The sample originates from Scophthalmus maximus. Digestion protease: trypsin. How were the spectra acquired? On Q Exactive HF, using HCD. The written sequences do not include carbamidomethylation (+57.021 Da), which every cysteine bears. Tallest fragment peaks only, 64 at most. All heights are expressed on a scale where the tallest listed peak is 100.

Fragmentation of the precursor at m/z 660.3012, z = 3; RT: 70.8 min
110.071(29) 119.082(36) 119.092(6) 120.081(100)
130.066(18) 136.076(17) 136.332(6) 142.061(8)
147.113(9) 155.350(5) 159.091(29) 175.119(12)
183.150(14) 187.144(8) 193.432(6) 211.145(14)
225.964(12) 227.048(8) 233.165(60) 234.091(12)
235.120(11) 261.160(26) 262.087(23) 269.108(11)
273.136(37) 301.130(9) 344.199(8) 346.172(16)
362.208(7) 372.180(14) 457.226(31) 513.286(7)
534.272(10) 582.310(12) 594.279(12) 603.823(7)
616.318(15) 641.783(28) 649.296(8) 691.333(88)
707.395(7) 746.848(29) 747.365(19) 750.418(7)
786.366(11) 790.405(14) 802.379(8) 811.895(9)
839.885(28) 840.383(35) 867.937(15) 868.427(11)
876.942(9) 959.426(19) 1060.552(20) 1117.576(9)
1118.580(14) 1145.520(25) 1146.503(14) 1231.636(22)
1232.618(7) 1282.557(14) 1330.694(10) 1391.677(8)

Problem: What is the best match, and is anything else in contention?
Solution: NWGEPIHWDFDMYIR
Confidence in the match: 0.99

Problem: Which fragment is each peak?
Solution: 110.07 [immonium H] | 120.08 [immonium F] | 136.08 [immonium Y] | 159.09 [immonium W] | 175.12 [y1] | 273.14 [a2] | 301.13 [b2] | 582.31 [y4] | 641.78 [b10(2+)] | 746.85 [y11(2+)] | 802.38 [y12-H2O(2+)] | 839.89 [y13(2+)] | 840.38 [y13(2+) iso1] | 959.43 [y7] | 1145.52 [y8] | 1282.56 [b10]

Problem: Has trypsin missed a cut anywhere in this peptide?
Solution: Zero.

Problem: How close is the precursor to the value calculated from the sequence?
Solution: The calculated m/z equals 660.3017; accordingly, the error equals -0.7 ppm.

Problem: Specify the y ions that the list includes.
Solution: y1, y4, y7, y8, y11 and y13.